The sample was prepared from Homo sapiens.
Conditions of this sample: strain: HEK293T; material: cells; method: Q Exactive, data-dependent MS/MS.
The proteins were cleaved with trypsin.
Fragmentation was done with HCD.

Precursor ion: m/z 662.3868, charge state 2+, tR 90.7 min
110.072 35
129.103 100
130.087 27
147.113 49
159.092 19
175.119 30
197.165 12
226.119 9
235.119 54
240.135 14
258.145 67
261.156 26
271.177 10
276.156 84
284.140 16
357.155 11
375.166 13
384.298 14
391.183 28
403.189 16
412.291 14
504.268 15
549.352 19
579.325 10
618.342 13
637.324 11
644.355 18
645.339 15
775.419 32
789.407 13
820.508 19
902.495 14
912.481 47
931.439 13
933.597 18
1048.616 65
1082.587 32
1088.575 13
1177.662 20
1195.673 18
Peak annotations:
  147.113 y1 +K
  276.156 y2 +E
  391.183 y3 +D
  504.268 y4 +L
  775.419 y7 +SAL
  912.481 y8 +H
  1082.587 y10 +GI
  1195.673 y11 +L
  412.291 b4
  549.352 b5 +H
  820.508 b8 +SAL
  933.597 b9 +L
  1048.616 b10 +D
  1177.662 b11 +E
  129.103 y1-H2O
  130.087 y1-NH3
  258.145 y2-H2O
  384.298 a4
  110.072 immonium H
Best hit: KLGIHSALLDEK
Match probability: 99%
Lower-ranked matches: -
Calculated monoisotopic mass: 1322.7558 Da
Matched intensity: 67%
Bonds covered: 8 of 11
Neutral mass: 1322.759 Da